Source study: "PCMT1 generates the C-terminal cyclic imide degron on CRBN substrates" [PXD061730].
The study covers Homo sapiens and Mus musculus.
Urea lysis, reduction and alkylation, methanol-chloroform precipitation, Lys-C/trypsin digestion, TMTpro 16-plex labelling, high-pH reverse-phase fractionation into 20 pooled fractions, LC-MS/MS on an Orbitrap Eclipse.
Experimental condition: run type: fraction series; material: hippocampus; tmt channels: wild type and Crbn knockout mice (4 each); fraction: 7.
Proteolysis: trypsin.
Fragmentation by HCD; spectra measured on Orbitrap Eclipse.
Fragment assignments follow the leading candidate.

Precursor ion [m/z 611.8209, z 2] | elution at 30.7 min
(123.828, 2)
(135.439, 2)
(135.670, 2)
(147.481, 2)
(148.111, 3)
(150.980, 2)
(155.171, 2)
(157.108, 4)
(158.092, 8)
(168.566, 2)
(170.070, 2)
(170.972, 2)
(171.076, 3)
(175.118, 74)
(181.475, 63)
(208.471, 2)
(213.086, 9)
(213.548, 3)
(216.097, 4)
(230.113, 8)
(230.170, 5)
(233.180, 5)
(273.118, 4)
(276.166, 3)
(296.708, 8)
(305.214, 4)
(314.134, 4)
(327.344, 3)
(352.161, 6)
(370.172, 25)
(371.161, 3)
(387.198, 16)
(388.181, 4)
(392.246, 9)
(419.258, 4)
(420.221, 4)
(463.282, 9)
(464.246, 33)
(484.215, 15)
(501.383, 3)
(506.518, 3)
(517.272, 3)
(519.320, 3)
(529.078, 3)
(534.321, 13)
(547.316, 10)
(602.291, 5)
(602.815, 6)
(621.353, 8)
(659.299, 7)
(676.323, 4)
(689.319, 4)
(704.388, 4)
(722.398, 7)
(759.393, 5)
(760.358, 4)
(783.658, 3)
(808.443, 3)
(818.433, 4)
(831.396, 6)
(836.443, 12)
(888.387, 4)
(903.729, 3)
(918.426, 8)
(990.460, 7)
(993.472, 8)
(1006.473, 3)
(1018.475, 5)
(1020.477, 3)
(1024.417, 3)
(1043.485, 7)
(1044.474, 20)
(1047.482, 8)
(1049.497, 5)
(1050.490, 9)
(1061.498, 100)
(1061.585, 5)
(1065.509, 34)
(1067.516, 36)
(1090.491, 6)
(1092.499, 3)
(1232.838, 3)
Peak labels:
y1 175.118
y3-NH3 370.172
y3 387.198
y4-NH3 484.215
b3 534.321
b6 836.443
b2 463.282
b1 392.246
y1-NH3 158.092
b4 621.353
internal AAS 230.113
b5 722.398
y8 831.396
precursor-H2O++ 602.815
y5 602.291
y7 760.358
y2-NH3 273.118
b5-H2O 704.388
b6-H2O 818.433
tag ion 305.214
y6 689.319
y1-H2O 157.108
a6 808.443
Sequence: (tmtpro)-SAASTNPDR [99%]
Precursor mass error: -0.1 ppm; Backbone bonds with an ion: 7 of 8; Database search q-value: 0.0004; Protein's organism: Mus musculus; Stretches of unproven order: P7-D8